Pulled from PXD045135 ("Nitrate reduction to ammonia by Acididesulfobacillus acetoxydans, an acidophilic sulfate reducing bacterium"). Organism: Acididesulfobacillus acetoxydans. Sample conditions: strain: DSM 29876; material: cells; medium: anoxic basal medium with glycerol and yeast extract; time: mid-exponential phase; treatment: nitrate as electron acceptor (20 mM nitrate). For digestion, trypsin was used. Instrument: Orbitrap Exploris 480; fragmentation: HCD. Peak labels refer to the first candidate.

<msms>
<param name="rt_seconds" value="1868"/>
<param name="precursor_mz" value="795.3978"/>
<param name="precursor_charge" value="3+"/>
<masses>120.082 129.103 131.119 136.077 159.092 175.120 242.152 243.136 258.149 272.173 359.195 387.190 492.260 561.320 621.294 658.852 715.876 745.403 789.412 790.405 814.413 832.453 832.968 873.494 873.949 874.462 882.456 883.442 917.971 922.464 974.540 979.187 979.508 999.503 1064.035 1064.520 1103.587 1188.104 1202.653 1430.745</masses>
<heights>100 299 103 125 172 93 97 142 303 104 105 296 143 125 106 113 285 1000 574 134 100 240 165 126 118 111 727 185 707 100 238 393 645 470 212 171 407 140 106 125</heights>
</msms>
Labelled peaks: 175.120 = y1 | 272.173 = y2 | 492.260 = y4 | 745.403 = y7 | 873.494 = y8 | 974.540 = y9 | 1103.587 = y10 | 1202.653 = y11 | 658.852 = y12(2+) | 1430.745 = y13 | 715.876 = y13(2+) | 789.412 = y14(2+) | 882.456 = y15(2+) | 917.971 = y16(2+) | 999.503 = y17(2+) | 1064.035 = y18(2+) | 258.149 = b3 | 387.190 = b4 | 621.294 = b6 | 359.195 = a4 | 243.136 = LE internal | 120.082 = imm F | 136.077 = imm Y | 159.092 = imm W
Proposed peptide: SGLEYAWFNNVETKPGVGYPR
Match probability: 99%
Modifications: none; Formula: C110H158N28O32; Monoisotopic mass: 2383.1597 Da; Mass error: +5.0 ppm; Explained intensity: 68%; Bond coverage: 15 of 20; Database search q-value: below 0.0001; Species: Acididesulfobacillus acetoxydans